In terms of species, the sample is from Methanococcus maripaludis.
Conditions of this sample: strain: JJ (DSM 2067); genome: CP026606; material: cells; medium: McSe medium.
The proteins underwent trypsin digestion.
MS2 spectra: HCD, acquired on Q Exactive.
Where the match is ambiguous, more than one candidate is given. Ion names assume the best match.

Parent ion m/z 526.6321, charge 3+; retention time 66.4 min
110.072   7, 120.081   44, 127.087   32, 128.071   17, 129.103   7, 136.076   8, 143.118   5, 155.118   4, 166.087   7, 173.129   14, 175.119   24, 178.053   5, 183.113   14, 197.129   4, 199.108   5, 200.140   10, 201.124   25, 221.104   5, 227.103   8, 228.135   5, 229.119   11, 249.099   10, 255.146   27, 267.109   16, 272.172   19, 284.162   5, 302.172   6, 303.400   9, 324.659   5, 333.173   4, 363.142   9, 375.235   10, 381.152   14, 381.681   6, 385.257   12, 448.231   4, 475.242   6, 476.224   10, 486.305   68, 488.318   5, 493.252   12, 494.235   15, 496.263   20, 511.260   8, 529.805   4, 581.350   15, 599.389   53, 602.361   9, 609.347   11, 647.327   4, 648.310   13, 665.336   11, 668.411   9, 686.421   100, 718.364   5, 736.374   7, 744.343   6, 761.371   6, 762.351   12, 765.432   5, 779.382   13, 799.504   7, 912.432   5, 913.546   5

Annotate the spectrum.
175.119 -> y1 +R | 272.172 -> y2 +P | 385.257 -> y3 +L | 486.305 -> y4 +T | 599.389 -> y5 +L | 686.421 -> y6 +S | 799.504 -> y7 +I | 913.546 -> y8 +N | 267.109 -> b2 +EH | 381.152 -> b3 +N | 494.235 -> b4 +L | 665.336 -> b5 +K(carb) | 333.173 -> b5++ | 779.382 -> b6 +N | 255.146 -> y2-NH3 | 668.411 -> y6-H2O | 249.099 -> b2-H2O | 363.142 -> b3-H2O | 476.224 -> b4-H2O | 647.327 -> b5-H2O | 648.310 -> b5-NH3 | 324.659 -> b5-NH3++ | 761.371 -> b6-H2O | 762.351 -> b6-NH3 | 381.681 -> b6-NH3++ | 173.129 -> int. IS-CO | 183.113 -> int. IS-H2O | 200.140 -> int. NL-CO | 201.124 -> int. IS | 228.135 -> int. NL | 284.162 -> int. SLT-H2O | 302.172 -> int. SLT | 110.072 -> imm(H)

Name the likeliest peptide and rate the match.
EHNLK(carb)NISLTLPR
Confidence: 90%
Other candidates: none